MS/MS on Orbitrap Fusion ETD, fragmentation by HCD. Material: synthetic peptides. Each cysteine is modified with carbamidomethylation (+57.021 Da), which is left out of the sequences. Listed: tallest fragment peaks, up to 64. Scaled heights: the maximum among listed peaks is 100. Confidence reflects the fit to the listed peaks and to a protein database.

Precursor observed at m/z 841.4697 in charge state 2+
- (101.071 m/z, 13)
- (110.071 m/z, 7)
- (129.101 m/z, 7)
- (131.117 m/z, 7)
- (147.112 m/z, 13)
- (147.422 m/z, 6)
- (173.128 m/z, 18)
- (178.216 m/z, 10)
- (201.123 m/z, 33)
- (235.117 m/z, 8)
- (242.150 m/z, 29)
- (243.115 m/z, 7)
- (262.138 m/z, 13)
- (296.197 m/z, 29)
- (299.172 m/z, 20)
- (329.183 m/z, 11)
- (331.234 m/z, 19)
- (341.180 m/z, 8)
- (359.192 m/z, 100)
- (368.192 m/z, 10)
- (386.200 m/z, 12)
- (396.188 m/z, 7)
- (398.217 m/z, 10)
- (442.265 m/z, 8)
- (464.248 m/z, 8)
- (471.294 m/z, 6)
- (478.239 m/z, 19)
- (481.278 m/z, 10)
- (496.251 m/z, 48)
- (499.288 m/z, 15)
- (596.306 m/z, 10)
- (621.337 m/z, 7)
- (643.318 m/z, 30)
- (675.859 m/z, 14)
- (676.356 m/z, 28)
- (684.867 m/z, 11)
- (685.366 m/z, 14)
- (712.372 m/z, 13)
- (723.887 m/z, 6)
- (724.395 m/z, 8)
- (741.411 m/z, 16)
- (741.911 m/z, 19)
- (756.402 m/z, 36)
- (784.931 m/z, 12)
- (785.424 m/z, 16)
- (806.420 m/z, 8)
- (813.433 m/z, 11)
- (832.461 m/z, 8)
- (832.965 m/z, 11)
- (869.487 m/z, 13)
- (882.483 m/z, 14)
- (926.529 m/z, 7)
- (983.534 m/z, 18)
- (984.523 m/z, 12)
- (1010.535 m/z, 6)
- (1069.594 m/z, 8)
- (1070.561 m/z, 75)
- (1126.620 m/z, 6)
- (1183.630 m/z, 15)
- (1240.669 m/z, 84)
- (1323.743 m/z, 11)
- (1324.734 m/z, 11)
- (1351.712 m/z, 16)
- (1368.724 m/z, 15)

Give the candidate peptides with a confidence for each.
LSLQGLSNILFHPDK (prob. 99%)

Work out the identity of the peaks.
101.071: Q immonium; 110.071: H immonium; 129.101: y1-H2O; 147.112: y1; 173.128: a2; 201.123: b2; 235.117: internal HP; 242.150: internal LQ; 262.138: y2; 296.197: b3-H2O; 299.172: internal LQG; 329.183: internal SLQ; 341.180: y3-H2O; 359.192: y3; 386.200: internal SLQG; 398.217: internal LFH; 442.265: b4; 471.294: a5; 478.239: y4-H2O; 481.278: b5-H2O; 496.251: y4; 499.288: b5; 643.318: y5; 675.859: y12-H2O 2+; 676.356: y12-NH3 2+; 684.867: y12 2+; 685.366: y12 2+ isotope; 741.411: y13 2+; 741.911: y13 2+ isotope; 756.402: y6; 784.931: y14 2+; 785.424: y14 2+ isotope; 832.461: prec-H2O 2+; 832.965: prec-H2O 2+ isotope; 869.487: y7; 926.529: b9; 983.534: y8; 984.523: y8 isotope; 1070.561: y9; 1240.669: y11; 1323.743: b12; 1324.734: b12 isotope; 1368.724: y12